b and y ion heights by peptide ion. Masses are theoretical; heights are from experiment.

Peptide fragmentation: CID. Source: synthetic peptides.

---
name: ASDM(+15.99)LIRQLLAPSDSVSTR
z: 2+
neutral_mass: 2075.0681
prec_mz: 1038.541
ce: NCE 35
mz_values: [549.299, 663.366, 664.326, 848.411, 857.446, 901.993, 919.448, 1157.635, 1228.672, 1527.784]
intensity_values: [100, 30, 20, 30, 30, 60, 20, 10, 10, 50]
ion: ["y5", "b12(2+)", "y6", "y8", "b16(2+)", "y16(2+)", "y9", "b10", "b11", "b14"]

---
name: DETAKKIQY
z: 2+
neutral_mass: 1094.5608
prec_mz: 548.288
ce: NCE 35
mz_values: [182.081, 245.077, 310.140, 337.179, 340.211, 346.124, 375.729, 417.162, 423.224, 426.253, 457.751, 490.774, 673.352, 679.414, 750.451, 786.436, 851.499, 914.494]
intensity_values: [10, 4, 2, 1, 3, 4, 2, 5, 3, 18, 100, 20, 3, 4, 7, 7, 4, 10]
ion: ["y1", "b2", "y2", "b6(2+)", "y5(2+)", "b3", "y6(2+)", "b4", "y3", "y7(2+)", "b8(2+)", "y8(2+)", "b6", "y5", "y6", "b7", "y7", "b8"]

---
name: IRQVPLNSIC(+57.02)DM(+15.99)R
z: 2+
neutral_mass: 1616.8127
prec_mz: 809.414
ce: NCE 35
mz_values: [322.154, 497.319, 821.499, 1021.615, 1121.508, 1296.673]
intensity_values: [26, 7, 7, 4, 7, 100]
ion: ["y2", "b4", "b7", "b9", "y9", "b11"]

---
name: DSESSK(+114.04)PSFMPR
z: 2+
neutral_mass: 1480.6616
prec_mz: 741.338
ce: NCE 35
mz_values: [272.172, 332.109, 374.659, 403.212, 419.141, 488.755, 506.173, 532.271, 550.281, 575.787, 605.756, 637.313, 640.309, 683.825, 734.365, 748.311, 845.364, 932.396, 976.503, 1063.535, 1079.464, 1150.567, 1210.505]
intensity_values: [12, 2, 1, 17, 6, 6, 3, 3, 5, 16, 1, 3, 7, 25, 100, 4, 2, 2, 12, 9, 9, 6, 9]
ion: ["y2", "b3", "b6(2+)", "y3", "b4", "y7(2+)", "b5", "y8(2+)", "y4", "y9(2+)", "b10(2+)", "y5", "y10(2+)", "y11(2+)", "y6", "b6", "b7", "b8", "y7", "y8", "b9", "y9", "b10"]